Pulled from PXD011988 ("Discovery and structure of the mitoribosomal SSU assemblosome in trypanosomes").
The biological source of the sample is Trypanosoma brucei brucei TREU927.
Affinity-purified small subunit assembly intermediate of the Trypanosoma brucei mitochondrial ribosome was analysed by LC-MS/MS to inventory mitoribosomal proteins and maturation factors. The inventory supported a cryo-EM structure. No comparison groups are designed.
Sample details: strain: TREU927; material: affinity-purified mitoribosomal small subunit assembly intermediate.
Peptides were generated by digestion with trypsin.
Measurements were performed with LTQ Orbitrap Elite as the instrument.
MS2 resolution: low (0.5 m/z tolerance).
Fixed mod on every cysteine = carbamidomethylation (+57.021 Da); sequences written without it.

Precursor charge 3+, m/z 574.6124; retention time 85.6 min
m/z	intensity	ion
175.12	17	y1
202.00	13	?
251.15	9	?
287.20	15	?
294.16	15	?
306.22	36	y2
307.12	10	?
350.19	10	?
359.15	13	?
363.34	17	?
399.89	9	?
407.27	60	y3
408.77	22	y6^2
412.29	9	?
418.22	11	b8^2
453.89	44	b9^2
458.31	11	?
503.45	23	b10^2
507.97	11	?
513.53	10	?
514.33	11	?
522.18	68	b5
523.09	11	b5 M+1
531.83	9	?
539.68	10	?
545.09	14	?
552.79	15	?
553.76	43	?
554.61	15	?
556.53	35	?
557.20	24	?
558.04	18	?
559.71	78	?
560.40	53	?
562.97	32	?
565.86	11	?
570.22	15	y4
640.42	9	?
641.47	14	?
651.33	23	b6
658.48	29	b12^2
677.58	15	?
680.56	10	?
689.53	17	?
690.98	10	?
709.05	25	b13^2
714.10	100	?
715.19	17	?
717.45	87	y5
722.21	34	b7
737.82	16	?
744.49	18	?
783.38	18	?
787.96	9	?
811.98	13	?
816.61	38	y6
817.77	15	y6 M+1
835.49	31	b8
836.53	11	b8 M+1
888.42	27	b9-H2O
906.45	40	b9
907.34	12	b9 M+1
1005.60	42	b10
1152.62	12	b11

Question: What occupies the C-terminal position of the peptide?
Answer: Arginine, written R.

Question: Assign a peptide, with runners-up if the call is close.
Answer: TDSFAEALAVFYTMR (confidence 99%)

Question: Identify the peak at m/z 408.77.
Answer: The peak at m/z 408.77 is y6^2: the last 6 residues (VFYTMR), charge 2+.

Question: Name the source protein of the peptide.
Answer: Uncharacterized protein (Tb11.01.3300, Q383D1), residues 164 to 178.

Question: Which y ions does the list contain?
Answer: y1, y2, y3, y4, y5 and y6.